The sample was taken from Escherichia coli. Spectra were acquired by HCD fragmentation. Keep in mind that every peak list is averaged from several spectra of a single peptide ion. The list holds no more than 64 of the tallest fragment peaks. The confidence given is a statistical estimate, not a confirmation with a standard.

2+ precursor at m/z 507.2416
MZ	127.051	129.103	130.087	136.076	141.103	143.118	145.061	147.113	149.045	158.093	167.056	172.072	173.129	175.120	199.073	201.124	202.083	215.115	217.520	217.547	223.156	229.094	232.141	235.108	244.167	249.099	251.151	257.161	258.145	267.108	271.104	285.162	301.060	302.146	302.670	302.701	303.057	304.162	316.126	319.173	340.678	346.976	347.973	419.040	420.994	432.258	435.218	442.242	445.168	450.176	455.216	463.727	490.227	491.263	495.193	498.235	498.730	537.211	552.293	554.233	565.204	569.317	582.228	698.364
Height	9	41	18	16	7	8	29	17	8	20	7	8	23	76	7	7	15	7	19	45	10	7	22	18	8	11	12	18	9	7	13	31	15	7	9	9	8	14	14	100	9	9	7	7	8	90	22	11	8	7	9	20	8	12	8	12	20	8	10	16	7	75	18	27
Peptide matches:
1. SGGNEHISGR | near certain
Modified residues: none | Molecular formula: C39H64N16O16 | Explained intensity: 66% | Cleavages seen: 9 of 9 | Residues the ladder does not order: none
Fragment ions:
ion	m/z
y1	175.12
y2	232.14
y3	319.17
y4	432.26
y5	569.32
y5^2	285.16
y6	698.36
y8^2	435.22
y9^2	463.73
b2	145.06
b3	202.08
b4	316.13
b5	445.17
b6	582.23
y1-NH3	158.09
y2-NH3	215.12
y3-NH3	302.15
y5-NH3	552.29
y6-H2O^2	340.68
y9-NH3^2	455.22
b2-H2O	127.05
b6-NH3	565.20
a6	554.23
parent-H2O^2	498.24
parent-NH3^2	498.73
internal GN	172.07
internal IS-CO	173.13
internal IS	201.12
internal HI-CO	223.16
internal GGN	229.09
internal EH-H2O	249.10
internal HI	251.15
internal ISG	258.15
internal EH	267.11